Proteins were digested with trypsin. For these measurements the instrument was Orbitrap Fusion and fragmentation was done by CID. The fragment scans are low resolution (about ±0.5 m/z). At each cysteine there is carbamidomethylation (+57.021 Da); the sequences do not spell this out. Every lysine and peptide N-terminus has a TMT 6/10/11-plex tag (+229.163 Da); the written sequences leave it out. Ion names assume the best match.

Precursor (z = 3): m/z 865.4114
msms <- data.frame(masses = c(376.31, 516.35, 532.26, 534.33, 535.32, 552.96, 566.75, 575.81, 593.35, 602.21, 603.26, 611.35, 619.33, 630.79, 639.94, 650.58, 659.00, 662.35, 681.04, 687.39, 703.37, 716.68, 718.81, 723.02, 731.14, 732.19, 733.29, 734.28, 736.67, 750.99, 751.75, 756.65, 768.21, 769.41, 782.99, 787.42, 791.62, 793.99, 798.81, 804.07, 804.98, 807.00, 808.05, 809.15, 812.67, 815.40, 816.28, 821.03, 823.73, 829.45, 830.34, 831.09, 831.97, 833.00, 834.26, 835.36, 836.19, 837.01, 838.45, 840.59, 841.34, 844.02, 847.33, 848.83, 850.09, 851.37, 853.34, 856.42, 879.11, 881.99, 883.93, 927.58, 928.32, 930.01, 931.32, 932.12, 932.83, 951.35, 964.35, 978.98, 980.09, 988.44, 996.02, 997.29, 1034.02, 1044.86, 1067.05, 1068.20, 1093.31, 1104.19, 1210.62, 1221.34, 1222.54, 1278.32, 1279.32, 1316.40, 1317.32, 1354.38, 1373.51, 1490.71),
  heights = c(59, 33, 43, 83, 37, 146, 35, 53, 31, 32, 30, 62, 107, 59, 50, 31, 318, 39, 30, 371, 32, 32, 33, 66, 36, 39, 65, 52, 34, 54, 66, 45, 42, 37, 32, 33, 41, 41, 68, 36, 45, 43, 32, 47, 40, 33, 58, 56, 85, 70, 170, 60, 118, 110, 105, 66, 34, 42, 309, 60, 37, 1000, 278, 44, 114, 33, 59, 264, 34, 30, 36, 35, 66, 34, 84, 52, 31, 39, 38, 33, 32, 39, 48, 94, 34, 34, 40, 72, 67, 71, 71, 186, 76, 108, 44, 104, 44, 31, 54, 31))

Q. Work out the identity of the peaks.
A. 552.96 is y9^2, 619.33 is y5, 659.00 is y11^2, 687.39 is y12^2, 732.19 is y6, 879.11 is y7, 931.32 is y17^2, 964.35 is b8, 1093.31 is b9, 1104.19 is y9, 1221.34 is b11, 1278.32 is b12, 1279.32 is b12+i, 1316.40 is y11, 1317.32 is y11+i, 1373.51 is y12

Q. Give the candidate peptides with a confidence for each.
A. AFAGTGTEEGAGPDPQM[Oxidation]LSEEVR
ID confidence: very high, 99%
Other contenders: none in contention

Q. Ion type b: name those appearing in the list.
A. b8, b9, b11 and b12.